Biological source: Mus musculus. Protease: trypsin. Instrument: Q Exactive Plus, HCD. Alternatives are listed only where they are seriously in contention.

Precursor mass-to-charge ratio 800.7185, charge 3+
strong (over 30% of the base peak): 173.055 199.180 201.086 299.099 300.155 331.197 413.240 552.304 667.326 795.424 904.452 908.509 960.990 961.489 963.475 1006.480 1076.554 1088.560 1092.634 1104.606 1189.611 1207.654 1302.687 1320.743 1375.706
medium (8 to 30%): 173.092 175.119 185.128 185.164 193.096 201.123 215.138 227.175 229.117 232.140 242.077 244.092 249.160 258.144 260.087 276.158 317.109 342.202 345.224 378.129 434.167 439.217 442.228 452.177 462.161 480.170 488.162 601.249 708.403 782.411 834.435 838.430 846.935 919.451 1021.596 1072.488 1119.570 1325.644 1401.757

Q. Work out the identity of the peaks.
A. 173.055 -> b2; 242.077 -> b3-H2O; 258.144 -> y2-H2O; 260.087 -> b3; 276.158 -> y2; 299.099 -> b4-H2O; 300.155 -> int(LDA); 317.109 -> b4; 413.240 -> int(LDAL); 439.217 -> y3; 452.177 -> a5; 462.161 -> b5-H2O; 480.170 -> b5; 488.162 -> int(DENE); 552.304 -> y4; 667.326 -> y5; 782.411 -> y13(2+); 795.424 -> y6; 838.430 -> y14-NH3(2+); 846.935 -> y14(2+); 904.452 -> y15(2+); 908.509 -> y7; 960.990 -> y16(2+); 961.489 -> y16(2+) M+1; 1021.596 -> y8; 1092.634 -> y9; 1207.654 -> y10; 1320.743 -> y11

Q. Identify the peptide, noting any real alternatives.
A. DGSGYIDENELDALLKDLYEK 99%

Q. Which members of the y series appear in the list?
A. y2, y3, y4, y5, y6, y7, y8, y9, y10, y11, y13, y14, y15 and y16.